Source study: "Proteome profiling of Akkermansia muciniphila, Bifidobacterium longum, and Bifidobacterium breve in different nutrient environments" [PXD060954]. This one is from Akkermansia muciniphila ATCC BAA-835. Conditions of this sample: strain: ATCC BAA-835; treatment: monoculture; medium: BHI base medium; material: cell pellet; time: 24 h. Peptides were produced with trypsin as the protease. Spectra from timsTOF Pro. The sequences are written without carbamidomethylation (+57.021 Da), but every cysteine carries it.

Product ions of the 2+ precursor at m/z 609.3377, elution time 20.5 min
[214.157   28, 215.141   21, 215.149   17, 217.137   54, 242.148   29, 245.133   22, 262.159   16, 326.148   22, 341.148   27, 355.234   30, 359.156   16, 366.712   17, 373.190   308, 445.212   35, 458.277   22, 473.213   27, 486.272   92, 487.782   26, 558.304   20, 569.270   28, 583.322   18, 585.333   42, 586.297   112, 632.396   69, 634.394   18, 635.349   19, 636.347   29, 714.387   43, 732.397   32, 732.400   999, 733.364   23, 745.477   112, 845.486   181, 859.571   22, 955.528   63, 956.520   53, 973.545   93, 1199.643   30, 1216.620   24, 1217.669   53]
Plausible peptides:
#1 MLQLPGNGFIK | probable, 90%
Modifications: none | Formula: C56H92N14O14S | Calculated monoisotopic mass: 1216.6638 Da | Error: -2.4 ppm | Share of listed intensity explained: 74% | Cleavages seen: 4 of 10 | Source protein: PDZ domain-containing protein (Amuc_2107, B2UPN8) | Location: 1404-1414 | Taxon: Akkermansia muciniphila | Observed mass: 1216.661 Da | Stretches of unproven order: M1-L2, G6-K11
Annotation:
- a2, 217.137
- internal-LQ, 242.148
- b2, 245.133
- internal-PGNG, 326.148
- internal-LQL, 355.234
- b3, 373.190
- a4, 458.277
- internal-PGNGF, 473.213
- b4, 486.272
- b5, 583.322
- internal-PGNGFI, 586.297
- y6, 635.349
- y7, 732.400
- y8, 845.486
- y9-17, 956.520
- y9, 973.545
- precursor, 1217.669